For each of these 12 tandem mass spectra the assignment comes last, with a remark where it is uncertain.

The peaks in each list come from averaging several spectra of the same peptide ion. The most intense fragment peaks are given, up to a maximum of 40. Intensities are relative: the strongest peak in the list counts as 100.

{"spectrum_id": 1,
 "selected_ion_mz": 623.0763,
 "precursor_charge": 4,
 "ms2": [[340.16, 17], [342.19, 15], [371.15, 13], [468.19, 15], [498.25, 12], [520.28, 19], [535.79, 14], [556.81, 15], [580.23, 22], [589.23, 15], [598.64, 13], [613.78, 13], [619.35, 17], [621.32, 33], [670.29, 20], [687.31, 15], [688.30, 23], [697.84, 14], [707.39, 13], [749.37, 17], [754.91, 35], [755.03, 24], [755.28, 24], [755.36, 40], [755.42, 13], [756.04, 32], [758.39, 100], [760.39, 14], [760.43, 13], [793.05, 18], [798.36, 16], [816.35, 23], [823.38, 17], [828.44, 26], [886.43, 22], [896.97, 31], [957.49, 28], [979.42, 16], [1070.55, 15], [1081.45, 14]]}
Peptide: IIFYC[+57.0215]HFPDLLLAQHTTMLR, probability 0.99
Peaks accounted for: 342.19 internal-DLL, 520.28 y(4), 535.79 y(9)^2+, 754.91 y(13)^2+, 755.03 y(18)^3+, 755.36 y(18)^3+ isotope, 758.39 y(6), 828.44 y(14)^2+, 896.97 y(15)^2+, 957.49 y(8), 1070.55 y(9)

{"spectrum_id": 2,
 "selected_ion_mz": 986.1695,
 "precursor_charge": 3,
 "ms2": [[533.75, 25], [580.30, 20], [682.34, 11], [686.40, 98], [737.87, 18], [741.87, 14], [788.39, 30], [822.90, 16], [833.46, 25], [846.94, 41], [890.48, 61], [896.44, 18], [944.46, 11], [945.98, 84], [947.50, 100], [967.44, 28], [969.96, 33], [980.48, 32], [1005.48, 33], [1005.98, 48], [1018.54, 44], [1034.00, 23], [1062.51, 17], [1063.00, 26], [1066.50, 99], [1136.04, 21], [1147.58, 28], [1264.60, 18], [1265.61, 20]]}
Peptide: HEITVTGDNVPTPITSFEAGGFPSEILK, probability 0.90
Peaks accounted for: 533.75 b(10)^2+, 580.30 b(5), 682.34 y(13)-H2O^2+, 686.40 y(6), 737.87 b(14)^2+, 741.87 y(14)^2+, 788.39 b(15)^2+, 822.90 b(16)-H2O^2+, 833.46 y(7), 846.94 y(16)^2+, 890.48 y(8), 896.44 b(17)-H2O^2+, 945.98 y(18)^2+, 947.50 y(9), 967.44 b(9), 969.96 b(18)^2+, 980.48 prec-NH3^3+, 1005.48 b(19)^2+, 1005.98 b(19)^2+ isotope, 1018.54 y(10), 1034.00 b(20)^2+, 1062.51 b(21)^2+, 1063.00 b(21)^2+ isotope, 1066.50 b(10), 1136.04 b(22)^2+, 1147.58 y(11), 1264.60 b(12), 1265.61 b(12) isotope

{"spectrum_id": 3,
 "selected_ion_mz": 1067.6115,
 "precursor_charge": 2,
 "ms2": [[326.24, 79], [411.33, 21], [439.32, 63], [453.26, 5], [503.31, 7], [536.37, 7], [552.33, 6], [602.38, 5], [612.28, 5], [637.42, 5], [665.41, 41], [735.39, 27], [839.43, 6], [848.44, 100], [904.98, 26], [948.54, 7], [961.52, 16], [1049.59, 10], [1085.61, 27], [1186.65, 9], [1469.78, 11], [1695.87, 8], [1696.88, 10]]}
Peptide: IVLLPEPWTPESGLVTAALK, probability 0.90
Peaks accounted for: 326.24 b(3), 411.33 a(4), 439.32 b(4), 453.26 internal-LLPE, 503.31 y(5), 536.37 b(5), 602.38 y(6), 637.42 a(6), 665.41 b(6), 735.39 y(14)^2+, 839.43 y(16)-H2O^2+, 848.44 y(16)^2+, 904.98 y(17)^2+, 948.54 b(8), 961.52 y(18)^2+, 1049.59 b(9), 1085.61 y(11), 1186.65 y(12), 1469.78 y(14), 1695.87 y(16), 1696.88 y(16) isotope

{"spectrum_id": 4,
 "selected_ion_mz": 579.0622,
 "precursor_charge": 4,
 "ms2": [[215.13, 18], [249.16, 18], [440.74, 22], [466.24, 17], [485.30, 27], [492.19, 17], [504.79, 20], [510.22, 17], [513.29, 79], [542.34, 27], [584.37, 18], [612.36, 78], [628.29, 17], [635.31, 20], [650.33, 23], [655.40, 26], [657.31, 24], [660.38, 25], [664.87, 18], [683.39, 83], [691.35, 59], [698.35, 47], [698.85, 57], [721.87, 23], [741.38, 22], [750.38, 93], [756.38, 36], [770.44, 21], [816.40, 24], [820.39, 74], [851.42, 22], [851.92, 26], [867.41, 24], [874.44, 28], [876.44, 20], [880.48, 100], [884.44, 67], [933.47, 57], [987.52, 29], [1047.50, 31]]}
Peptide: KVDGLVAMGDTAFKPSLEHAVK, probability 0.90
Peaks accounted for: 440.74 y(8)^2+, 485.30 a(5), 504.79 y(9)^2+, 513.29 b(5), 584.37 a(6), 612.36 b(6), 635.31 internal-PSLEHA, 655.40 a(7), 683.39 b(7), 721.87 y(13)^2+, 741.38 y(14)-H2O^2+, 750.38 y(14)^2+, 851.42 y(16)^2+, 851.92 y(16)^2+ isotope, 880.48 y(8)

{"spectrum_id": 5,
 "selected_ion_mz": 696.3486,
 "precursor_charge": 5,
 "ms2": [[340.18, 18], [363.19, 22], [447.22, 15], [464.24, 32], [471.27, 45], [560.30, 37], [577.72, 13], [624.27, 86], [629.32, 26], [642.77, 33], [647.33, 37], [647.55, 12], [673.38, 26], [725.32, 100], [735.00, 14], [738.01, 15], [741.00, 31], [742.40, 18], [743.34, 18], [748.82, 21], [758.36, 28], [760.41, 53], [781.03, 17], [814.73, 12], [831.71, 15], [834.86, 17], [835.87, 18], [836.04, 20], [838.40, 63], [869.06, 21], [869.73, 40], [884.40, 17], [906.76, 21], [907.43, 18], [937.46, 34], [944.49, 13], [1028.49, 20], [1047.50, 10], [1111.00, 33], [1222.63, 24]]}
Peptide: ISPVSYLLVDGIPHEDHMN[+0.9840]HTALVLTC[+57.0215]TSTR, probability 0.90
Peaks accounted for: 363.19 y(3), 447.22 y(4)-NH3, 464.24 y(4), 560.30 internal-PVSYL, 624.27 y(5), 629.32 b(6)-H2O, 647.33 b(6), 673.38 internal-PVSYLL, 725.32 y(6), 741.00 y(19)^3+, 742.40 b(7)-H2O, 760.41 b(7), 836.04 y(22)^3+, 838.40 y(7), 869.06 y(23)^3+, 906.76 y(24)^3+, 937.46 y(8), 1111.00 y(19)^2+, 1222.63 y(11)

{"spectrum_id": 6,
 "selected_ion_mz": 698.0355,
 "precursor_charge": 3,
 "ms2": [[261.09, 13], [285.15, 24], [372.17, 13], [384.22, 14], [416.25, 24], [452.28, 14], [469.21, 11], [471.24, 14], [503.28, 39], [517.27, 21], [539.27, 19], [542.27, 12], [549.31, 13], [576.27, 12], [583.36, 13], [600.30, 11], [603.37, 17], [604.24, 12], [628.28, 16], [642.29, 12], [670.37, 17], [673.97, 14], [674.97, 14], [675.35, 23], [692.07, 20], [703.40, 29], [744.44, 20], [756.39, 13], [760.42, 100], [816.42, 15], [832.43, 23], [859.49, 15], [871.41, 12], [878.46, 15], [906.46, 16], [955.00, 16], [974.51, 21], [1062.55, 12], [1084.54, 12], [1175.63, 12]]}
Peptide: GVQVEELYSLDVGSLSQLR, probability 0.99
Peaks accounted for: 285.15 b(3), 372.17 internal-EEL, 384.22 b(4), 416.25 y(3), 471.24 internal-VEEL, 503.28 y(4), 642.29 b(6), 703.40 y(6), 760.42 y(7), 859.49 y(8), 974.51 y(9)

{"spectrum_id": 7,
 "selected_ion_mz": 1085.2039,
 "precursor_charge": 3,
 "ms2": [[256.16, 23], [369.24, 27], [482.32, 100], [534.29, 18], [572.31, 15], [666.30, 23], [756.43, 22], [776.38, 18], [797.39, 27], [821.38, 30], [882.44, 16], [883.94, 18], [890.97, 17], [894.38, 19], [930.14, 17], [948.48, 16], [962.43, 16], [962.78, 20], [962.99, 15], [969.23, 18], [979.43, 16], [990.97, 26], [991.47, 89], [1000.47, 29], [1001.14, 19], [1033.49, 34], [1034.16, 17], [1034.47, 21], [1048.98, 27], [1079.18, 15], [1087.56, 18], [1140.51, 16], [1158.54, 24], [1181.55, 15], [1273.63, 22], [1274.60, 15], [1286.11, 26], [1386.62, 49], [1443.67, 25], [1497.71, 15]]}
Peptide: GVVLLNSAGQFADPN[+0.9840]KPAAAPAEEEEGGSALSR, probability 0.75; or GVVLLN[+0.9840]SAGQFADPNKPAAAPAEEEEGGSALSR, probability 0.05; or GVVLLNSAGQ[+0.9840]FADPNKPAAAPAEEEEGGSALSR, probability 0.05
Positional isomers that this scan does not fully resolve.
Peaks accounted for for the first candidate: 256.16 b(3), 369.24 b(4), 482.32 b(5), 572.31 y(6)-H2O, 666.30 y(13)^2+, 776.38 y(8), 821.38 y(17)^2+, 882.44 b(18)-NH3^2+, 890.97 b(18)^2+, 991.47 y(20)^2+, 1034.47 y(10), 1048.98 y(21)^2+, 1079.18 prec-H2O^3+, 1286.11 y(26)^2+, 1386.62 y(28)^2+

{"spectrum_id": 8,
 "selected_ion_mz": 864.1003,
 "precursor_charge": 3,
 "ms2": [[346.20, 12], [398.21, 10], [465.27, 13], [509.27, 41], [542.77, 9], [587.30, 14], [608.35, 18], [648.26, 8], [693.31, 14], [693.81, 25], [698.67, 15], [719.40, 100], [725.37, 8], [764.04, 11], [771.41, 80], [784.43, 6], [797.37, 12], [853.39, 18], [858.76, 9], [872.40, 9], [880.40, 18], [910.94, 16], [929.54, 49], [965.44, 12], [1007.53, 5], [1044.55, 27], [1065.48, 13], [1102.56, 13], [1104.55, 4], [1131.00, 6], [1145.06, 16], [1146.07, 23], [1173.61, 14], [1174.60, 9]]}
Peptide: HFLPLYPSFAEDEDPIPIYAQK, probability 0.90
Peaks accounted for: 398.21 b(3), 465.27 y(8)^2+, 509.27 y(4), 587.30 b(10)^2+, 608.35 b(5), 719.40 y(6), 771.41 b(6), 853.39 y(15)-NH3^2+, 929.54 y(8), 1044.55 y(9), 1102.56 b(9), 1145.06 y(20)-NH3^2+, 1173.61 b(10), 1174.60 b(10) isotope

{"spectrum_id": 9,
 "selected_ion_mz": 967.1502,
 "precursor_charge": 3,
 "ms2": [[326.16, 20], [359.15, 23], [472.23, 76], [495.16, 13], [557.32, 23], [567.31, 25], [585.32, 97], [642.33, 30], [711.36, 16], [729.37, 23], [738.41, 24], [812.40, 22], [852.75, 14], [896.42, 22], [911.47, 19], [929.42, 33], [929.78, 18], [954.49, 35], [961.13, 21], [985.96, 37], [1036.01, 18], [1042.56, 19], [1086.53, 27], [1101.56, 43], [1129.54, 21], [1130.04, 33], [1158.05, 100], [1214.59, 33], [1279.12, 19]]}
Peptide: ITEQLGSTVITDYDYVFSENGLVAHK, probability 0.90
Peaks accounted for: 326.16 b(3)-H2O, 359.15 internal-TEQ, 472.23 b(4), 495.16 internal-TDYD, 557.32 a(5), 567.31 b(5)-H2O, 585.32 b(5), 642.33 b(6), 711.36 b(7)-H2O, 729.37 b(7), 738.41 y(7), 812.40 b(8)-H2O, 852.75 y(23)^3+, 911.47 b(9)-H2O, 929.42 y(16)^2+, 954.49 y(9), 961.13 prec-H2O^3+, 985.96 y(17)^2+, 1042.56 b(10), 1101.56 y(10), 1129.54 y(20)^2+, 1130.04 y(20)^2+ isotope, 1158.05 y(21)^2+, 1214.59 y(22)^2+

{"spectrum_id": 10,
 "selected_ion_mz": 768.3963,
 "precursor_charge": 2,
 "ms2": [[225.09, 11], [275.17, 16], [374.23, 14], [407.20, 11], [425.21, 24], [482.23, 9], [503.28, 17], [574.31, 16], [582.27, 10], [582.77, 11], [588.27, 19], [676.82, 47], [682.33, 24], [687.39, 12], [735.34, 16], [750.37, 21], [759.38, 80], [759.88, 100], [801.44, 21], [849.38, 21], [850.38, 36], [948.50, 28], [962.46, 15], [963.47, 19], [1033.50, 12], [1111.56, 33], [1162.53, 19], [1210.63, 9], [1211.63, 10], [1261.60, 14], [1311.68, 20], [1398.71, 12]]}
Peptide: HSTVYFNLAEVQK, probability 0.99
Peaks accounted for: 225.09 b(2), 275.17 y(2), 374.23 y(3), 407.20 b(4)-H2O, 425.21 b(4), 503.28 y(4), 574.31 y(5), 588.27 b(5), 687.39 y(6), 735.34 b(6), 759.38 prec-H2O^2+, 759.88 prec-H2O^2+ isotope, 801.44 y(7), 849.38 b(7), 948.50 y(8), 962.46 b(8), 1033.50 b(9), 1111.56 y(9), 1162.53 b(10), 1210.63 y(10), 1211.63 y(10) isotope, 1261.60 b(11), 1311.68 y(11), 1398.71 y(12)

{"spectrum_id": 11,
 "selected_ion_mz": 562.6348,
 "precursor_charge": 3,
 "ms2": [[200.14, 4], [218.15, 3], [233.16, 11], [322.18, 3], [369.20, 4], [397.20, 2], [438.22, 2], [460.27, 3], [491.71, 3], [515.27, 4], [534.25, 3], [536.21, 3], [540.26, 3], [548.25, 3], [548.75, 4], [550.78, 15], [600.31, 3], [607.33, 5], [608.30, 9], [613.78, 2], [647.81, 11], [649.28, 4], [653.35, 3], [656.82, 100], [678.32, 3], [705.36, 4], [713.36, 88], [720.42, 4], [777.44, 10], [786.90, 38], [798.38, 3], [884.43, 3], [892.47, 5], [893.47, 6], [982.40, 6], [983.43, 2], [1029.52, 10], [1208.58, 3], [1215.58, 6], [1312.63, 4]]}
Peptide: IFLPDAHDGLFELAK, probability 0.99
Peaks accounted for: 218.15 y(2), 233.16 a(2), 397.20 internal-LPDA, 438.22 y(8)-NH3^2+, 460.27 y(4), 515.27 y(9)^2+, 536.21 internal-PDAHD, 550.78 y(10)^2+, 607.33 y(5), 608.30 y(11)^2+, 647.81 y(12)-H2O^2+, 656.82 y(12)^2+, 678.32 b(12)^2+, 713.36 y(13)^2+, 720.42 y(6), 777.44 y(7), 786.90 y(14)^2+, 892.47 y(8), 1029.52 y(9), 1208.58 b(11)-H2O, 1215.58 y(11), 1312.63 y(12)

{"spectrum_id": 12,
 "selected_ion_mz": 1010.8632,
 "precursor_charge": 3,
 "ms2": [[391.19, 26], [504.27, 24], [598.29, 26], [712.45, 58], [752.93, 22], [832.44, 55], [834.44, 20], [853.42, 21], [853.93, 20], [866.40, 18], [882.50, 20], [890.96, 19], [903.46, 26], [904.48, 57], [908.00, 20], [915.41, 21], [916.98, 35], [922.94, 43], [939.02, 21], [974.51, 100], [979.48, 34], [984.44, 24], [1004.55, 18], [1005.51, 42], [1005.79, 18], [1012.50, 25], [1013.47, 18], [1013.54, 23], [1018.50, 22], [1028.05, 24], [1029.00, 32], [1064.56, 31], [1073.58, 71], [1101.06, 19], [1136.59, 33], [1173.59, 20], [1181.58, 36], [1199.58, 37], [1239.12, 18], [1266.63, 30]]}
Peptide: KPMVIGC[+57.0215]QDVAPFSSNLIVAASQLLESR, probability 0.90
Peaks accounted for: 391.19 y(3), 504.27 y(4), 832.44 y(7), 866.40 b(16)^2+, 903.46 y(8), 922.94 b(17)^2+, 974.51 y(9), 979.48 b(18)^2+, 1029.00 b(19)^2+, 1064.56 b(20)^2+, 1073.58 y(10), 1181.58 b(11)-H2O, 1199.58 b(11)

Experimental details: Material from Zea mays was analysed. Fragmented using CID.